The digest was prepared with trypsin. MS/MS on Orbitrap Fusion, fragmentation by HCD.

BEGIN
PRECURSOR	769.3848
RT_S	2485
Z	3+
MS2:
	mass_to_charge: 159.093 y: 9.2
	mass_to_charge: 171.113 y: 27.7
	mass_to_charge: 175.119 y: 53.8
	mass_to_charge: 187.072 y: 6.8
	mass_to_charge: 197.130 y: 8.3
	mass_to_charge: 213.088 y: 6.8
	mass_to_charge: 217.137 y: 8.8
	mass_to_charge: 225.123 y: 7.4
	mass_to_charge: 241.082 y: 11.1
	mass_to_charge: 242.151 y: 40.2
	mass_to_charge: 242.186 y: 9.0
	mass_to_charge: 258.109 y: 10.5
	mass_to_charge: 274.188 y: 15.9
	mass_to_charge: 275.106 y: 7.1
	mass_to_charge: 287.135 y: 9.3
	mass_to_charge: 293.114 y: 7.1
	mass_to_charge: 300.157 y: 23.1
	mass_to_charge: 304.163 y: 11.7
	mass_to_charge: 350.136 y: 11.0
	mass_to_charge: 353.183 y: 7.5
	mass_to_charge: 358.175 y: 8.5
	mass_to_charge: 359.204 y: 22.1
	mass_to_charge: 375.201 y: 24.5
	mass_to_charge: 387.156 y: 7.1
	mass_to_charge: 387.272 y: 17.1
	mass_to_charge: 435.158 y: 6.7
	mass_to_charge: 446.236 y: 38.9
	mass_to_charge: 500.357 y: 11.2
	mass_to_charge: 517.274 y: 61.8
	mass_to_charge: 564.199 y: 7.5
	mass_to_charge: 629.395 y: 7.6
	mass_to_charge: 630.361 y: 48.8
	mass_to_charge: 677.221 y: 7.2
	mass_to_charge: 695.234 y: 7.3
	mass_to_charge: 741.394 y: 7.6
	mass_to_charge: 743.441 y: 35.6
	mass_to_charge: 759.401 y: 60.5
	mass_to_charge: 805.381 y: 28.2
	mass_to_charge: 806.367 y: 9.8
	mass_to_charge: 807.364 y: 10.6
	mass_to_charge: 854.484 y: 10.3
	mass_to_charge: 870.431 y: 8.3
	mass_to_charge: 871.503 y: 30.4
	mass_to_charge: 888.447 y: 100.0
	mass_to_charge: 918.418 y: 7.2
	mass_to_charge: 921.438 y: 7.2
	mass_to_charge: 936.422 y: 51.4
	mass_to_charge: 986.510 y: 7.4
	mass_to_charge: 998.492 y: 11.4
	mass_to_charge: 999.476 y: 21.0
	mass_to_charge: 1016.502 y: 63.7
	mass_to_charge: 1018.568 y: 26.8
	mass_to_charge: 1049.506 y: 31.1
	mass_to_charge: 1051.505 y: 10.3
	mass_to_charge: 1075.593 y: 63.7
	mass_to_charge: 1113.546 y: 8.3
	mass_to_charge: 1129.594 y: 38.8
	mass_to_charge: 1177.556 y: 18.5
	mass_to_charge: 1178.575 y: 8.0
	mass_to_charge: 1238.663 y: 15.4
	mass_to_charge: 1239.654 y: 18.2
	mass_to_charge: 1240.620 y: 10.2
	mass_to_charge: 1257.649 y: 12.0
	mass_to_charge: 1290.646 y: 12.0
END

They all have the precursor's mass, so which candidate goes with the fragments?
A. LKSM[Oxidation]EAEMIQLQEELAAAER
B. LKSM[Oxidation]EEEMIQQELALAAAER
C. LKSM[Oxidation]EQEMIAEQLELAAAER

Result: A, LKSM[Oxidation]EAEMIQLQEELAAAER.

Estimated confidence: confident
Fragment matches: y1 175.119 | int IQ 242.151 | b2 242.186 | int QE 258.109 | y2-NH3 287.135 | y2 304.163 | y3-NH3 358.175 | y3 375.201 | int SM[Oxidation]EA 435.158 | y4 446.236 | y5 517.274 | y6 630.361 | y7-H2O 741.394 | y7 759.401 | b7 805.381 | y8-H2O 870.431 | y8 888.447 | b8-H2O 918.418 | b8 936.422 | y9-H2O 998.492 | y9-NH3 999.476 | y9 1016.502 | b9 1049.506 | y10 1129.594 | b10 1177.556 | y11-NH3 1240.620 | y11 1257.649 | b11 1290.646